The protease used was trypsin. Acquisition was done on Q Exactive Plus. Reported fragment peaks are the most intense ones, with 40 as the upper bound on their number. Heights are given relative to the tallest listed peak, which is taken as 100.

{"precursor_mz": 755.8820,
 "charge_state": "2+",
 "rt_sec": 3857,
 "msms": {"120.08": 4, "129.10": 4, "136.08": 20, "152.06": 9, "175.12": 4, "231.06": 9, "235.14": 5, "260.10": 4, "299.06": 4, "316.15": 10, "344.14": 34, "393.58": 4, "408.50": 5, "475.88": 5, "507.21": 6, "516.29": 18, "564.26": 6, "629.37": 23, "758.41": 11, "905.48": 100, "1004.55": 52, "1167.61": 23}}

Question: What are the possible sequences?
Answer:
1. DDIYVFEININR	99%

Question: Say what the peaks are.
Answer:
y7 905.48
y8 1004.55
b3 344.14
y9 1167.61
y5 629.37
immonium Y 136.08
y4 516.29
y6 758.41
a3 316.15
b2 231.06
b4 507.21
immonium F 120.08
y1 175.12

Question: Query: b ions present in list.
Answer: b2, b3 and b4.

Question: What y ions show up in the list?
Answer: y1, y4, y5, y6, y7, y8 and y9.

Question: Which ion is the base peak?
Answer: Identity of m/z 905.48: y7 - the last 7 residues (FEININR), charge 1+.

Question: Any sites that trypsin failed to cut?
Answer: Zero missed sites.